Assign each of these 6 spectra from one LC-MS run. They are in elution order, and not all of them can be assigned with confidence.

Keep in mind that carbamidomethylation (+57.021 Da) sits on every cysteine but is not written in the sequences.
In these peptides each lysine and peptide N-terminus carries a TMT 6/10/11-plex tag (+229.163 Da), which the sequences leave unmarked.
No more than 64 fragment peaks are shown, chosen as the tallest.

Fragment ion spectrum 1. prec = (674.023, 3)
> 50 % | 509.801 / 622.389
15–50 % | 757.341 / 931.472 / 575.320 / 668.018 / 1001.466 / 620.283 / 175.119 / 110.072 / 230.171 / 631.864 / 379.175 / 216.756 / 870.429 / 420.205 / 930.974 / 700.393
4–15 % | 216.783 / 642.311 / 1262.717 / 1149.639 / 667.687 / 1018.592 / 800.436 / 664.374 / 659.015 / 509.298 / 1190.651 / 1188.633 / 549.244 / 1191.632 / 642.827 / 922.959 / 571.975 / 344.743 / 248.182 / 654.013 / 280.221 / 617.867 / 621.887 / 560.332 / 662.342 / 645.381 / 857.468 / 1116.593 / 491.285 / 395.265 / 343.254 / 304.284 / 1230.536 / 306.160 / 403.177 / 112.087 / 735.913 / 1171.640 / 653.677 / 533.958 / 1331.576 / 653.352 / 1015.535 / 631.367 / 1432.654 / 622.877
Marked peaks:
175.119	y1 +R
306.160	y2 +M
420.205	y3 +N
549.244	y4 +E
620.283	y5 +A
757.341	y6 +H
379.175	y6++
870.429	y7 +I
1001.466	y8 +M
1230.536	y10 +ND
1331.576	y11 +T
1432.654	y12 +T
344.743	b2++ +KT
395.265	b3++ +T
1018.592	b5 +ND
509.801	b5++
1149.639	b6 +M
575.320	b6++
1262.717	b7 +I
631.864	b7++
700.393	b8++ +H
735.913	b9++ +A
800.436	b10++ +E
403.177	y3-NH3
667.687	precursor-H2O+++
668.018	precursor-NH3+++
110.072	H immonium
112.087	R-NH3 immonium
230.171	cleaved tag
Candidates:
1) KTTNDMIHAENMR via the M+1 peak	99%
Modifications: only the fixed ones | Intensity explained: 63% | Bond coverage: 11 of 12 | Protein: Moesin (Msn, O35763) | Protein positions: 538-550 | Neutral mass: 2019.047 Da (M+1 peak)

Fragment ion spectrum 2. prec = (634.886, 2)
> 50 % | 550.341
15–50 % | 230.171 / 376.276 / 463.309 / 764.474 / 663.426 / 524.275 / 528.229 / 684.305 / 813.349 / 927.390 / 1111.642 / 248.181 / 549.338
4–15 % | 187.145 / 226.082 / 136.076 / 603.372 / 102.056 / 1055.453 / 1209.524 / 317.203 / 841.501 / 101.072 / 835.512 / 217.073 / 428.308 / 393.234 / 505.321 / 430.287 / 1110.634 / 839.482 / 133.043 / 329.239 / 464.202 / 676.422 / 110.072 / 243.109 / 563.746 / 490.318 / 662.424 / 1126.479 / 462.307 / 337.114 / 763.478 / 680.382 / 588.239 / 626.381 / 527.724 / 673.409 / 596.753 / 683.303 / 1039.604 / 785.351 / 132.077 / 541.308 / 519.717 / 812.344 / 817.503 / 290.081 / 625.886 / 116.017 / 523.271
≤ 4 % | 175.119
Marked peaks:
376.276	y1 +K
490.318	y2 +N
676.422	y4 +SV
839.482	y5 +Y
317.203	b1 +S
430.287	b2 +I
680.382	b4 +YS
625.886	precursor-H2O++
136.076	Y immonium
230.171	cleaved tag
Candidates:
1) SIYSVNK	80%
Neutral mass: 1267.757 Da

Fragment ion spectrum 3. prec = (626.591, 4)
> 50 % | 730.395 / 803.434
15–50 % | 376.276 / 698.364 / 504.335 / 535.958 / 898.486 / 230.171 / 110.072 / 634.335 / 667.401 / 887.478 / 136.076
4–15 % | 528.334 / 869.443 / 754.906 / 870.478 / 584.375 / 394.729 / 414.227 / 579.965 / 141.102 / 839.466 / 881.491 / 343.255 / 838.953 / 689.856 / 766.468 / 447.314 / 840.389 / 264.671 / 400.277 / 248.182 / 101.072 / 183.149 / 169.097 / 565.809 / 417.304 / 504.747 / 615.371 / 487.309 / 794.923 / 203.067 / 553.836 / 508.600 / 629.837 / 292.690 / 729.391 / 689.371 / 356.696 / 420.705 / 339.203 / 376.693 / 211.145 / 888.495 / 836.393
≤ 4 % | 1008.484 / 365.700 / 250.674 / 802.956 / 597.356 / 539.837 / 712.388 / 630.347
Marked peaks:
376.276	y1 +K
504.335	y2 +Q
667.401	y3 +Y
766.468	y4 +V
565.809	y7++ +QVD(+21.98)
634.335	y8++ +H
698.364	y9++ +Q
754.906	y10++ +L
803.434	y11++ +P
535.958	y11+++
838.953	y12++ +A
887.478	y13++ +P
343.255	b1 +L
400.277	b2 +G
528.334	b3 +Q
615.371	b4 +S
730.395	b5 +D
898.486	b7 +PA
869.443	b14++
487.309	y2-NH3
689.856	y9-NH3++
794.923	y11-NH3++
597.356	b4-H2O
712.388	b5-H2O
141.102	internal PA-CO
169.097	internal PA
183.149	internal PL-CO
203.067	internal SD
211.145	internal PL
339.203	internal PLQ
101.072	Q immonium
110.072	H immonium
136.076	Y immonium
230.171	cleaved tag
Candidates:
1) LGQSDPAPLQHQVDVYQK plus a sodium ion in place of a proton (+21.982 Da), site not determined	90%
Protein: Transketolase (Tkt, P50137) | Protein positions: 187-204 | Neutral mass: 2502.335 Da

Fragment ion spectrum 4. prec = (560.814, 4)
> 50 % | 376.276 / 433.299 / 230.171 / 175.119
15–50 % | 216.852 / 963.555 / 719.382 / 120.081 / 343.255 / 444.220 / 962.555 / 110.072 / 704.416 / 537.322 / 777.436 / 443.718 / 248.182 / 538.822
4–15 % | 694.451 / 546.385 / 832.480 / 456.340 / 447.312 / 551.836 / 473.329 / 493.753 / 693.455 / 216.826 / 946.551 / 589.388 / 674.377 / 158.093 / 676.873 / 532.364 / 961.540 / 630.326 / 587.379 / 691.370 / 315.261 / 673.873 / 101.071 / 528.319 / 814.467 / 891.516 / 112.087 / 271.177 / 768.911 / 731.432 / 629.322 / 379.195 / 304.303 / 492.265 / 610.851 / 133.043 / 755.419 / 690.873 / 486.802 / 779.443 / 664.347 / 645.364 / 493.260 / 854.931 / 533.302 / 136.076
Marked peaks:
376.276	y1 +K
433.299	y2 +G
532.364	y3 +V
589.388	y4 +G
704.416	y5 +N(+0.98)
486.802	b6++
537.322	b7++ +T
610.851	b8++ +F
690.873	b9++ +C
719.382	b10++ +G
768.911	b11++ +V
854.931	b13++ +N(+0.98)G
528.319	b7-H2O++
101.071	Q immonium
112.087	R-NH3 immonium
120.081	F immonium
133.043	C(cam) immonium
136.076	Y immonium
230.171	cleaved tag
691.370	b9++ isotope
Candidates:
1) QRPYVVTFCGVN(+0.98)GVGK	90%
Modifications: deamidation on N12 | Intensity explained: 44% | Bond coverage: 10 of 15 | Protein: Signal recognition particle receptor subunit alpha (Srpra, Q3KRC3) | Protein positions: 414-429 | Neutral mass: 2239.227 Da

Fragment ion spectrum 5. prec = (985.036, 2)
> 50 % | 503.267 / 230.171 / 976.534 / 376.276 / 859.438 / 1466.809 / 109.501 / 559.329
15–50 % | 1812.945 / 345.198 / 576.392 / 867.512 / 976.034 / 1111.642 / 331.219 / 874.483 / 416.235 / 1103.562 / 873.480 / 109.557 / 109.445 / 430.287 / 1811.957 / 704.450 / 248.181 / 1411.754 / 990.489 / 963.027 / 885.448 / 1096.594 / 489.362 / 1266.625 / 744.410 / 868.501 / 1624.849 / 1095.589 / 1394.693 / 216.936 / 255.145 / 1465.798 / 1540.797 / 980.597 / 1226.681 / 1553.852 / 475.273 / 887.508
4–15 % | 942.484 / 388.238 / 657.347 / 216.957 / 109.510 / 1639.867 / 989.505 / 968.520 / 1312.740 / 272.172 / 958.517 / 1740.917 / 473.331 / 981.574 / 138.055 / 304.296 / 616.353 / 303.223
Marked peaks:
272.172	y2 +PR
873.480	y8
1465.798	y14
345.198	b1 +D
416.235	b2 +A
503.267	b3 +S
657.347	b5 +PG
1095.589	b9
255.145	y2-NH3
388.238	a2
475.273	a3
230.171	cleaved tag
874.483	y8 isotope
1096.594	b9 isotope
1466.809	y14 isotope
Candidates:
1) DASPGPLIDVSNISTPR via the M+1 peak	75%
Neutral mass: 1968.057 Da (M+1 peak)

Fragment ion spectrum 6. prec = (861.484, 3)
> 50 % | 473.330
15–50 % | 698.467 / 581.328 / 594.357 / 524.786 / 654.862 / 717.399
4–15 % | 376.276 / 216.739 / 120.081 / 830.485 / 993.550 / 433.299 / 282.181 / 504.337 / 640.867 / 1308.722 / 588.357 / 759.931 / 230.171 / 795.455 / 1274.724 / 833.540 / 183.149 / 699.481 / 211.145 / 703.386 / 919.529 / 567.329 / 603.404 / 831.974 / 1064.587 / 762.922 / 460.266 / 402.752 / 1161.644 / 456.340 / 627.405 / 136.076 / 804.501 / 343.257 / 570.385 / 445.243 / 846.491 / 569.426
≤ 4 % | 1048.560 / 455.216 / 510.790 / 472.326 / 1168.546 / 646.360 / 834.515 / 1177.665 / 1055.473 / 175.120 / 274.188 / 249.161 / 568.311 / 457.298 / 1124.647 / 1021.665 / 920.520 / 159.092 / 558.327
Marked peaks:
376.276	y1 +K
473.330	y2 +P
588.357	y3 +D
717.399	y4 +E
830.485	y5 +I
993.550	y6 +Y
1064.587	y7 +A
1177.665	y8 +L
1274.724	y9 +P
457.298	b2 +NL
594.357	b3 +H
804.501	b5 +PL
402.752	b5++
919.529	b6 +N(+0.98)
460.266	b6++
1048.560	b7 +E
524.786	b7++
1161.644	b8 +L
581.328	b8++
1308.722	b9 +F
654.862	b9++
703.386	b10++ +P
759.931	b11++ +L
795.455	b12++ +A
183.149	internal PL-CO
211.145	internal PL
282.181	internal PLA
445.243	internal PLAY
455.216	internal PLN(+0.98)E
558.327	internal PLAYI
120.081	F immonium
136.076	Y immonium
230.171	cleaved tag
Candidates:
1) NLHPLN(+0.98)ELFPLAYIEDPK	98%
Modifications: deamidation on N6 | Intensity explained: 68% | Bond coverage: 15 of 17 | Neutral mass: 2581.430 Da

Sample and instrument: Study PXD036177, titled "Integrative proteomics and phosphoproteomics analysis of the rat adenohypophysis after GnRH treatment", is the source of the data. Organism(s): Rattus norvegicus. Protease for the digest: trypsin. MS instrument: Q Exactive HF | fragmentation: HCD.